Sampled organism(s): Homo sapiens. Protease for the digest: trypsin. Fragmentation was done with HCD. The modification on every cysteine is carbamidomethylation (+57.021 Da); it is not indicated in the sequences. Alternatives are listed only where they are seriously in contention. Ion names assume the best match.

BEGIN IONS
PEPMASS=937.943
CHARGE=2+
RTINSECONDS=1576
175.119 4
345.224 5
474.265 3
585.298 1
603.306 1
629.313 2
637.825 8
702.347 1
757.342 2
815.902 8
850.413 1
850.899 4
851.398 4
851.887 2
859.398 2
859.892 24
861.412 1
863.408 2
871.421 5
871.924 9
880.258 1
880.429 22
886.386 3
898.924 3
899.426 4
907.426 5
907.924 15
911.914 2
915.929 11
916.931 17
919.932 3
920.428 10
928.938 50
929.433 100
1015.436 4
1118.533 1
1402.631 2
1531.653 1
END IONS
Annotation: {"y1 +R": 175.12, "y3 +AV": 345.22, "y4 +E": 474.27, "y5 +E": 603.31, "y9": 1118.53, "y10(2+) +R": 637.83, "y11(2+) +E": 702.35, "y13(2+) +LN": 815.90, "y14(2+) +E": 880.43, "b6": 757.34, "b7 +E": 886.39, "b8 +E": 1015.44, "y5-18": 585.30, "y10-17(2+)": 629.31, "y14-18(2+)": 871.42, "y14-17(2+)": 871.92, "parent-18(2+)": 928.94, "parent-17(2+)": 929.43}
Potential peptides:
- DELNEREETREEAVR	99%
Modified residues: none
Calculated monoisotopic mass: 1873.8766 Da
Explained intensity: 67%
Cleavages seen: 11 of 14
Source protein: Retinaldehyde-binding protein 1 (RLBP1, P12271)
Location: 50-64
Species: Homo sapiens
Observed mass: 1873.871 Da
Stretches of unproven order: L3-N4, T9-R10, A13-V14